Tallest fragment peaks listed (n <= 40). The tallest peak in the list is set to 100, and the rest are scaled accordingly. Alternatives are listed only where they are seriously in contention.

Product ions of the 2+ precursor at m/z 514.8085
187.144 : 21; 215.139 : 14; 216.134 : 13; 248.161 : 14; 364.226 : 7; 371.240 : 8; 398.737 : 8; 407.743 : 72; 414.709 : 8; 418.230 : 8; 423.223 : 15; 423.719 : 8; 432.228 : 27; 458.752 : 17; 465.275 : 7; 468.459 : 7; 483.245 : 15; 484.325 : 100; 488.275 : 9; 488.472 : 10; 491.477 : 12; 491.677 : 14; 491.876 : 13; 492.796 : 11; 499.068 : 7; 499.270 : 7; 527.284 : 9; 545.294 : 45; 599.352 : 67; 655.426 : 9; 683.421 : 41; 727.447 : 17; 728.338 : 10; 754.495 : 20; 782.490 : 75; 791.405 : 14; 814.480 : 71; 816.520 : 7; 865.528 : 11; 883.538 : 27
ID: TLSKDIRPV
Confidence: 99%
Mods: none | Monoisotopic mass: 1027.6026 Da | Explained intensity: 51% | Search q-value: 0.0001 | Neutral mass: 1027.602 Da | Order not shown by the fragments: T1-L2, P8-V9
Annotation:
ion	m/z
y3	371.240
y4	484.325
y5	599.352
y6	727.447
y6^2+	364.226
b2	215.139
b5	545.294
b7	814.480
b7^2+	407.743
b5-18	527.284
b7-18^2+	398.737
a2	187.144
int(SK)	216.134
Looks chimeric with: GRILSGVVTK [z=2] - y2 248.161, b7 683.421, b8 782.490, y8 816.520, b9 883.538

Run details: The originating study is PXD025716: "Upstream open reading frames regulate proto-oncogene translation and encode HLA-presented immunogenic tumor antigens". Sample: Homo sapiens. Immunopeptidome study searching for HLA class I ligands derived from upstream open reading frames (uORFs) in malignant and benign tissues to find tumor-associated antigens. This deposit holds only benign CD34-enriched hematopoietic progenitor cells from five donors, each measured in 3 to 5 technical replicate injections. No protease step here; the peptides were measured undigested. Fragmentation | CID.